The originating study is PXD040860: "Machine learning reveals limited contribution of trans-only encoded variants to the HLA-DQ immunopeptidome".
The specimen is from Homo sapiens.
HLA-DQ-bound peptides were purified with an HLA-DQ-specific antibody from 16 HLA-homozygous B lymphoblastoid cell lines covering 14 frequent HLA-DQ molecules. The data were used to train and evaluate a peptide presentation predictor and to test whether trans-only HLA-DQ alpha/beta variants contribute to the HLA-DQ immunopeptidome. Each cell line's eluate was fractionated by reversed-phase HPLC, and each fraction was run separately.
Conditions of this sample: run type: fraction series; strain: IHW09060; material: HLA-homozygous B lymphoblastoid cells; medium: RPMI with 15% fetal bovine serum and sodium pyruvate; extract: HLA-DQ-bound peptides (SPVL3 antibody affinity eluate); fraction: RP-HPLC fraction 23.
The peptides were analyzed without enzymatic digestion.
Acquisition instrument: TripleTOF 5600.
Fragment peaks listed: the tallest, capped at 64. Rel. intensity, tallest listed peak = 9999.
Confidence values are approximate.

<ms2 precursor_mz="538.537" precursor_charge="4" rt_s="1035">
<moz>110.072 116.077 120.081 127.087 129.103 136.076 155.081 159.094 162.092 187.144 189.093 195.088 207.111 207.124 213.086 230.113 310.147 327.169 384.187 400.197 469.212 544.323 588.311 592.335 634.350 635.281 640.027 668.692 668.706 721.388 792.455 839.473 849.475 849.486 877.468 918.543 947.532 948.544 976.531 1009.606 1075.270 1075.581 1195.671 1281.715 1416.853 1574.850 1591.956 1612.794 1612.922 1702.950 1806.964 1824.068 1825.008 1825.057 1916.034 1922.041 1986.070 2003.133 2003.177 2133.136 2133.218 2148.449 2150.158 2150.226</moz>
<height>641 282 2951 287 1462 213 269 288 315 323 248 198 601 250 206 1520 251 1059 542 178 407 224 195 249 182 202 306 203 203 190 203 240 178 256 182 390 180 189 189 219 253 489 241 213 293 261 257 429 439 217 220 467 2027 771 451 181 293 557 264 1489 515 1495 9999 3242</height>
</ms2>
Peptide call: FSTLKNWVKELRQHGPPN - probable, 90%
Modifications: none; Elemental formula: C98H151N29O26; Calculated monoisotopic mass: 2150.1385 Da; Share of listed intensity explained: 32%; Backbone bonds with an ion: 9 of 17; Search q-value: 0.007; Taxon: Homo sapiens; Residues the ladder does not order: S2-L4, N6-W7, K9-Q13, P17-N18
Annotated peaks:
y2	230.113
y3	327.169
y4	384.187
y10++	588.311
y13	1574.850
y14	1702.950
y17+++	668.692
b7	877.468
b8	976.531
b13+++	544.323
b15	1825.008
b16	1922.041
y2-NH3	213.086
y3-NH3	310.147
y17-H2O	1986.070
b13-H2O	1612.922
b15-H2O	1806.964
a2	207.111
a7	849.475
a8	948.544
internal NWV	400.197
imm. H	110.072
imm. F	120.081
imm. W	159.094